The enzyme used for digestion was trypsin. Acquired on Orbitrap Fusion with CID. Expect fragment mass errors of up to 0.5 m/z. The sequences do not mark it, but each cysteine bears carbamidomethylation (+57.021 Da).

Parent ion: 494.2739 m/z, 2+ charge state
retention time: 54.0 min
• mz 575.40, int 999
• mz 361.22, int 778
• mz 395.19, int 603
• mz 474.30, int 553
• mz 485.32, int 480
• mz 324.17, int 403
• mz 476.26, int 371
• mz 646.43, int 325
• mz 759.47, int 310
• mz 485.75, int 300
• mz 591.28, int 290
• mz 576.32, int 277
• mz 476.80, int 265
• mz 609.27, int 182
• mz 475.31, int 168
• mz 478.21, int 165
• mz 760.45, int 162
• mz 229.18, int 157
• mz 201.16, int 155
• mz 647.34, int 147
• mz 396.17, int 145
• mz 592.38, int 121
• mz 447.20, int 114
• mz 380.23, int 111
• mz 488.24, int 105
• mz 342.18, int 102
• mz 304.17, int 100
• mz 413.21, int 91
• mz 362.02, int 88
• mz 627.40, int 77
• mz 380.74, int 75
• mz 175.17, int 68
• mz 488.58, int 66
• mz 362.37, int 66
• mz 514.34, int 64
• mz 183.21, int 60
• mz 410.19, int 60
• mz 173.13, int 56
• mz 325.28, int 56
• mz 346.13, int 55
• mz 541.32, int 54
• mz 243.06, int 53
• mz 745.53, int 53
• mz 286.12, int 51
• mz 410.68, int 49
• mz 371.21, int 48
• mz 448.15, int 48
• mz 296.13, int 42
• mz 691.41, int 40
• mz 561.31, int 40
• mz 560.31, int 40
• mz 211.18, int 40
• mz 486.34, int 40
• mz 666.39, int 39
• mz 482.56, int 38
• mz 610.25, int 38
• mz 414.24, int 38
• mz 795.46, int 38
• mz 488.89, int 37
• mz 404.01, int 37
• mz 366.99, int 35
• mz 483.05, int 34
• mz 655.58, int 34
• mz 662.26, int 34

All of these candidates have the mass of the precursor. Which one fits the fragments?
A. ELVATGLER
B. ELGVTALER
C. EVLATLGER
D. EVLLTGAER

It is C, EVLATLGER. Matched b and y ions: 11 for A, 5 for B, 14 for C and 8 for D.

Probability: 0.99
Peak annotations:
175.17 y1
304.17 y2
361.22 y3
474.30 y4
575.40 y5
646.43 y6
759.47 y7
380.23 y7++
229.18 b2
342.18 b3
413.21 b4
514.34 b5
627.40 b6
286.12 y2-H2O
211.18 b2-H2O
395.19 b4-H2O
666.39 b7-H2O
795.46 b8-H2O
201.16 a2
324.17 b3-H2O or y6++
485.32 precursor-H2O++
362.02 y3 13C
396.17 b4-H2O 13C
475.31 y4 13C
576.32 y5 13C
647.34 y6 13C
760.45 y7 13C